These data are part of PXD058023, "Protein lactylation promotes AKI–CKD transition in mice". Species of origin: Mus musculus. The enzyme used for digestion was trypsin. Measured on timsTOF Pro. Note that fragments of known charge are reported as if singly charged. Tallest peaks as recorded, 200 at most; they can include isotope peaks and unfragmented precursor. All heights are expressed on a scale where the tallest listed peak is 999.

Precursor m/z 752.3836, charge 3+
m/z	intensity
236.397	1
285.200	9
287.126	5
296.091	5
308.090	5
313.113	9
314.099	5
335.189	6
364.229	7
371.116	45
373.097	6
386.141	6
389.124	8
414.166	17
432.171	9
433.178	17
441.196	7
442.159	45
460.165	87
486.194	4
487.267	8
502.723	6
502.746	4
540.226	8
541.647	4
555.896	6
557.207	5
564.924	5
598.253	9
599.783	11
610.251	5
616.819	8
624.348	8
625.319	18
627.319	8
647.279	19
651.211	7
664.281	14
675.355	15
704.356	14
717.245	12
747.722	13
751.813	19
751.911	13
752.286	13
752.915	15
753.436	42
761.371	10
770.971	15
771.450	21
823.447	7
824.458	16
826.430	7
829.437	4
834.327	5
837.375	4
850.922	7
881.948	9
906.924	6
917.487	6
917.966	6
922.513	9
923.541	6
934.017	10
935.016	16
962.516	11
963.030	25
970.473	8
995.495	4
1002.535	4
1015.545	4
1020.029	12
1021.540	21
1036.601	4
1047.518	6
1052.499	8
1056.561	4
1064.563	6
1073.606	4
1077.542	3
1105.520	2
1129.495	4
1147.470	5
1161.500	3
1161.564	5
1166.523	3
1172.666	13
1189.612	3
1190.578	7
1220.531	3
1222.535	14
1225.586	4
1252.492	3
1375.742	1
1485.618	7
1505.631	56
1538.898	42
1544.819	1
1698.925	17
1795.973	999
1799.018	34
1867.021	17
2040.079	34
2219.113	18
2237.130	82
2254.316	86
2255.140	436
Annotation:
m/z 625.32: y5
m/z 823.45: y7
m/z 922.51: y8
m/z 1172.67: y10
m/z 1538.90: y14
m/z 1698.93: y15
m/z 1795.97: y16
m/z 1867.02: y17
m/z 934.02: y17(2+)
m/z 962.52: y18(2+)
m/z 1020.03: y19(2+)
m/z 389.12: b4
m/z 460.17: b5
m/z 717.25: b7
m/z 1220.53: b12
m/z 917.97: b18(2+)
m/z 314.10: b3-18
m/z 371.12: b4-18
m/z 442.16: b5-18
m/z 432.17: a5
m/z 2255.14: prec
Peptide call: ESDGAPC[+57.0215]GPVLHIVVVGFHHK
Conf.: very likely, 90%
Elemental formula: C101H155N29O28S
Mass error: -1.2 ppm
Matched intensity: 65%
Bonds covered: 12 of 20
Protein: Late secretory pathway protein AVL9 homolog (Avl9, Q80U56)
Residues: 7-27
Observed mass: 2254.129 Da
Residues the ladder does not order: E1-S2, G8-L11, G17-F18, H19-K21